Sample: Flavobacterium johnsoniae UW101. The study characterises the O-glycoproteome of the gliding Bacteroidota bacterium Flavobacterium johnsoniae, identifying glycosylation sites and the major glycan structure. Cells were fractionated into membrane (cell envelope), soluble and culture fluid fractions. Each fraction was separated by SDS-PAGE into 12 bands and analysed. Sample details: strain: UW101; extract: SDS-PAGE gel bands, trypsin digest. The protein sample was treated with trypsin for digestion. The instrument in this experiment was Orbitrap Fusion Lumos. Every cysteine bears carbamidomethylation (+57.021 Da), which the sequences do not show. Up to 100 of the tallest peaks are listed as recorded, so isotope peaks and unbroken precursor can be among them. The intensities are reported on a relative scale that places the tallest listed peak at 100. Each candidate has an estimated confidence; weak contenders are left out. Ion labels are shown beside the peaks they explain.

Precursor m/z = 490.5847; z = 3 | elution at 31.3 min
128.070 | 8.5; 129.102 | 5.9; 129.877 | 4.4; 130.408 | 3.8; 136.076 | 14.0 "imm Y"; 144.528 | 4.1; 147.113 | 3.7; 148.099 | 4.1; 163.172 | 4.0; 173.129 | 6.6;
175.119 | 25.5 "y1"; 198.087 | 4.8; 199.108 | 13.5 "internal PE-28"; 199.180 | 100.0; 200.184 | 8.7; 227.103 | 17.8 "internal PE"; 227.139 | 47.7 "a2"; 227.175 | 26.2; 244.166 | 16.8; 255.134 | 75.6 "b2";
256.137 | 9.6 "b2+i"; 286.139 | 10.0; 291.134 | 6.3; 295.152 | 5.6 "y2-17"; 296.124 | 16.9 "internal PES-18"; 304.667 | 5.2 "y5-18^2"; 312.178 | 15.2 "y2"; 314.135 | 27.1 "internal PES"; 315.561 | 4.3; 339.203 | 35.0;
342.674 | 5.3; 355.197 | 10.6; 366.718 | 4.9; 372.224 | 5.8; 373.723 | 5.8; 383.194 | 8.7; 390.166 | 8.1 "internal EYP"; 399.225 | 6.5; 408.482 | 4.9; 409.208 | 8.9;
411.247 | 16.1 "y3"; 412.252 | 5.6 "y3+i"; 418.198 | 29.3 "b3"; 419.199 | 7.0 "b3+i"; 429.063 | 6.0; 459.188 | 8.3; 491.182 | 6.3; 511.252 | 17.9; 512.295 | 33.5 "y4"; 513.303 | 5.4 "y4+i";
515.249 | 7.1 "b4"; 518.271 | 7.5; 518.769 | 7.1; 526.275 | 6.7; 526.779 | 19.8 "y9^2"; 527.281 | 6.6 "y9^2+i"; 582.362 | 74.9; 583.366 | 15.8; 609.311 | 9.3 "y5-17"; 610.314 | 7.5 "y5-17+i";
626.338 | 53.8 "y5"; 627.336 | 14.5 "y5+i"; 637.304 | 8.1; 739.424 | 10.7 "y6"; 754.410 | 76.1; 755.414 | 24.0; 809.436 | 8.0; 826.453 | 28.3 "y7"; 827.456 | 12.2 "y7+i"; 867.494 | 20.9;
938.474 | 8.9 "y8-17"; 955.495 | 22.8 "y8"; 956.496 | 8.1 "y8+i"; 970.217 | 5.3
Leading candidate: [Delta:H(2)C(2)]-VEYPESLNTVHR, probability 85%
Monoisotopic mass: 1468.7310 Da | Intensity explained: 49% | Cleavages seen: 10 of 11 | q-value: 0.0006 | Protein: VWFA domain-containing protein (Fjoh_2058, A5FI82) | Organism: Flavobacterium johnsoniae | Order not shown by the fragments: V1-E2